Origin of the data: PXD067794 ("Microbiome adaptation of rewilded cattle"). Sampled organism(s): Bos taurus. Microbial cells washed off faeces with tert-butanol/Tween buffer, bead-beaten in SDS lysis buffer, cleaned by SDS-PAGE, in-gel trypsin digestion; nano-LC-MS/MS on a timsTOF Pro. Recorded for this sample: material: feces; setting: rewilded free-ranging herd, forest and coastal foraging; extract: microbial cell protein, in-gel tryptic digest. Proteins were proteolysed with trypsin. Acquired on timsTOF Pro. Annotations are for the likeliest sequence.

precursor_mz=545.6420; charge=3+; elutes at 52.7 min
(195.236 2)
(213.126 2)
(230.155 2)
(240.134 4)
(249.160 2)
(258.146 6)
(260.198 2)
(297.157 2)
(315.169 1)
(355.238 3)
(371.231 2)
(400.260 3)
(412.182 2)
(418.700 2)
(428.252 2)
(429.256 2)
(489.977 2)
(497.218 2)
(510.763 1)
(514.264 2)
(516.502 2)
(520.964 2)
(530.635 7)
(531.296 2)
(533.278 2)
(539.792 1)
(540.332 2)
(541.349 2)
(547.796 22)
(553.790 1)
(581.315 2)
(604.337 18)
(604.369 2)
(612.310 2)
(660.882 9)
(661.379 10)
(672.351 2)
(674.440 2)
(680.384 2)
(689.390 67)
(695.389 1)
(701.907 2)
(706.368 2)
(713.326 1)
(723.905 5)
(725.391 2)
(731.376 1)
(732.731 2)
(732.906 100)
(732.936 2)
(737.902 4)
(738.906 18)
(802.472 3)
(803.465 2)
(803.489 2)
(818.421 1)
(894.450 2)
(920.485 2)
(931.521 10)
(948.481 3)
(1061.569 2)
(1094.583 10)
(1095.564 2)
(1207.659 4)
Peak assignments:
260.198	y(2)
802.472	y(7)
931.521	y(8)
1094.583	y(9)
547.796	y(9)++
1207.659	y(10)
604.337	y(10)++
660.882	y(11)++
689.390	y(12)++
732.906	y(13)++
258.146	b(2)
315.169	b(3)
428.252	b(4)
680.384	y(12)-H2O++
723.905	y(13)-H2O++
240.134	b(2)-H2O
297.157	b(3)-H2O
371.231	int. SGLI
661.379	y(11)++ 13C
First choice: (+57.02)-ISGLIYEETRGVLK [80%]